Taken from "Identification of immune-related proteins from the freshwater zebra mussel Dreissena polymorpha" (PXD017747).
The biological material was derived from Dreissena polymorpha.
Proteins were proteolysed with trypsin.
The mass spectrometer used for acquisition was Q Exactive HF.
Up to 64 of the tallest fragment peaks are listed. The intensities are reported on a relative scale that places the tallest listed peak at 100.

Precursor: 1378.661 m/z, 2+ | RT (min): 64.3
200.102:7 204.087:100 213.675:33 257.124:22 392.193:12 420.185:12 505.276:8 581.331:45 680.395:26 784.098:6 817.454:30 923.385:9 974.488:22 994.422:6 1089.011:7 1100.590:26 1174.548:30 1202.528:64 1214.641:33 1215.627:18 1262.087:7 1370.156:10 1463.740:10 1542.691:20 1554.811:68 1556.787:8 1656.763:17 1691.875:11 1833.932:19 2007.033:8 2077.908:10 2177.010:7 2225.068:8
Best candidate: AQGYISMGDAAHPKDNPWHVSLFSK, 0.99
Elemental formula: C124H182N34O36S; Monoisotopic mass: 2755.3177 Da; Share of listed intensity explained: 62%; Backbone bonds with an ion: 13 of 24; Organism: Dreissena polymorpha; Observed mass: 2755.307 Da; Order not shown by the fragments: A1-Q2, I5-D9, P13-D15, P17-W18, S21-F23, S24-K25
Peak annotations: 200.102: b2 | 257.124: b3 | 392.193: a4 | 420.185: b4 | 581.331: y5 | 680.395: y6 | 817.454: y7 | 923.385: b9 | 994.422: b10 | 1100.590: y9 | 1202.528: b12 | 1214.641: y10 | 1262.087: b23^2+ | 1370.156: parent-17^2+ | 1542.691: b15 | 1554.811: y13 | 1656.763: b16 | 1691.875: y14 | 1833.932: y16